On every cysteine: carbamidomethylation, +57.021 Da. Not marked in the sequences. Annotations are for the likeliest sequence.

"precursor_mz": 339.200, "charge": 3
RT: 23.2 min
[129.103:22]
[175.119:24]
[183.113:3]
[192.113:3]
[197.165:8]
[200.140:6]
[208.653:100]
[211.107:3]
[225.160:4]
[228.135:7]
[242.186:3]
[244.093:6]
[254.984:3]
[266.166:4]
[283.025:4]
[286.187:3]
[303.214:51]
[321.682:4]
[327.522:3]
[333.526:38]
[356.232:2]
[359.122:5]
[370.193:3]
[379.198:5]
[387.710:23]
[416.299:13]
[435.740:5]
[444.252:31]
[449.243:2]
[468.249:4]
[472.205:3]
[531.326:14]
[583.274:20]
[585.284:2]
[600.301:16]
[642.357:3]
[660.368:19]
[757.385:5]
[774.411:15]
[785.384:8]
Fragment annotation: 175.119 y1 +R, 303.214 y2 +K, 416.299 y3 +L, 208.653 y3++, 531.326 y4 +D, 266.166 y4++, 660.368 y5 +E, 774.411 y6 +N, 387.710 y6++, 444.252 y7++ +L, 242.186 b2 +KL, 356.232 b3 +N, 600.301 b5 +ED, 286.187 y2-NH3, 200.140 y3-NH3++, 642.357 y5-H2O, 321.682 y5-H2O++, 757.385 y6-NH3, 379.198 y6-NH3++, 435.740 y7-NH3++, 225.160 b2-NH3, 468.249 b4-NH3, 583.274 b5-NH3, 333.526 precursor-NH3+++, 228.135 int. LN, 244.093 int. NE, 359.122 int. NED, 472.205 int. LNED
Leading candidate: KLNEDLKR
Confidence in the match: near certain
Modified residues: none; Elemental formula: C43H78N14O14; Share of listed intensity explained: 87%; Taxon: Homo sapiens; Measured neutral mass: 1014.578 Da

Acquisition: Sample origin: Homo sapiens. enzyme=trypsin. Ion dissociation was performed by HCD.